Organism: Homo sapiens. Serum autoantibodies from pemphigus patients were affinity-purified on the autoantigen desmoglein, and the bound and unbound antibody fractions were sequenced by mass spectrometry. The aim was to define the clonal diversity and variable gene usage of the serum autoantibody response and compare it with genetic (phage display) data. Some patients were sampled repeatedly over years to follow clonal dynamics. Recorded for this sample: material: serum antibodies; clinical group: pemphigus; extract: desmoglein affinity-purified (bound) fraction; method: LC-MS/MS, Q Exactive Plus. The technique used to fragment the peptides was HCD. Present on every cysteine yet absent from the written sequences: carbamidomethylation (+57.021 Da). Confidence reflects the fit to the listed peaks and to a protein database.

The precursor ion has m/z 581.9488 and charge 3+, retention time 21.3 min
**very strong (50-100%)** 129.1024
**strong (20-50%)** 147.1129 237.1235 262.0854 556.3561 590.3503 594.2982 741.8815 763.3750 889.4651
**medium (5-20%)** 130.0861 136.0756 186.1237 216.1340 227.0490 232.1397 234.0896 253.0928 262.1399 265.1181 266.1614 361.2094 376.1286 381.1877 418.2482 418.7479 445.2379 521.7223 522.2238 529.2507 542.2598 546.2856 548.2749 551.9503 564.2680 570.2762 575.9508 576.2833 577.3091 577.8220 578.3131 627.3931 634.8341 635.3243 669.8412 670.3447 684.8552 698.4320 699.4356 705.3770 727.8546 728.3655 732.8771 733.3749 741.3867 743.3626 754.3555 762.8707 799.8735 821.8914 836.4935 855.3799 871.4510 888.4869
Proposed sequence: TCNVDHKPSN[+0.9840]TKVDK
Reliability: confident, 99%
Mods: deamidation on N10
Chemical formula: C71H118N22O27S
Calculated monoisotopic mass: 1742.8257 Da
Intensity explained: 53%
Observed mass: 1742.825 Da
Interpreted peaks:
129.1024  y1-H2O+
130.0861  y1-NH3+
147.1129  y1+
234.0896  a2+
253.0928  int DH
262.0854  b2+
262.1399  y2+
266.1614  int HK
361.2094  y3+
376.1286  b3+
381.1877  int DHK
445.2379  y8++
575.9508  parent-H2O+++
576.2833  parent-H2O+++ isotope
590.3503  y5+
635.3243  y11++
684.8552  y12++
705.3770  y6+
732.8771  y13-H2O++
733.3749  y13-NH3++
741.8815  y13++
821.8914  y14++
855.3799  b7+
871.4510  y8-H2O+
889.4651  y8+